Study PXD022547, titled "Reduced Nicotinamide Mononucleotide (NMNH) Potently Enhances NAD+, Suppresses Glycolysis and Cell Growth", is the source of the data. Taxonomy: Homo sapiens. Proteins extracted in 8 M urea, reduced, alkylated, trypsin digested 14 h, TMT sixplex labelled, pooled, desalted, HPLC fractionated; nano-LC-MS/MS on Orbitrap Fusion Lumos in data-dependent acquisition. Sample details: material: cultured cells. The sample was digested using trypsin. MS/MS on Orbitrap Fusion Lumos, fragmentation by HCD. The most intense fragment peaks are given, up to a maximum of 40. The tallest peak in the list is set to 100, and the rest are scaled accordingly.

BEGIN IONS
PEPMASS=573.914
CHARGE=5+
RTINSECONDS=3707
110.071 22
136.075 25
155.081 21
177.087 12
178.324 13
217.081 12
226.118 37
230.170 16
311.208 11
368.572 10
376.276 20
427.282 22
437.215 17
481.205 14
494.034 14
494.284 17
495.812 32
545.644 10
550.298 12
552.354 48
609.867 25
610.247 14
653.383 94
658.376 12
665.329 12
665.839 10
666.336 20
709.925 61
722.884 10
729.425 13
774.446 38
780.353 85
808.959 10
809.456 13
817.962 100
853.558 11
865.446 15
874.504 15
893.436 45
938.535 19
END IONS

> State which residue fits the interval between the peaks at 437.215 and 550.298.
Gap of 113.083 observed, consistent with residue mass 113.084 for leucine or isoleucine (L/I).

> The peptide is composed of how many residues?
Residues: 24.

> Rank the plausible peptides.
AVEHLDDLPGALSELSDLHAHK(+229.16)LR (99%)

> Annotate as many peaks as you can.
817.962: y12++, 653.383: y9++, 780.353: b7, 709.925: y10++, 552.354: y7++, 893.436: b8, 774.446: y11++, 226.118: int. PGA, 495.812: y6++, 609.867: y8++, 110.071: Imm-H, 427.282: y5++, 155.081: int. PG, 938.535: y15++, 437.215: b4, 230.170: whole tag, 874.504: y13++, 865.446: a8, 481.205: int. HLDD, 809.456: y12-NH3++, 217.081: int. SE, 550.298: b5, 665.329: b6, 658.376: y16+++, 853.558: y5, 368.572: y7+++, 545.644: y12+++, 808.959: y12-H2O++

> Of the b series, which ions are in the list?
b4, b5, b6, b7 and b8.

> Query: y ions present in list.
y5, y6, y7, y8, y9, y10, y11, y12, y13, y15 and y16.

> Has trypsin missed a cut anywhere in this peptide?
After K22; 1 in total.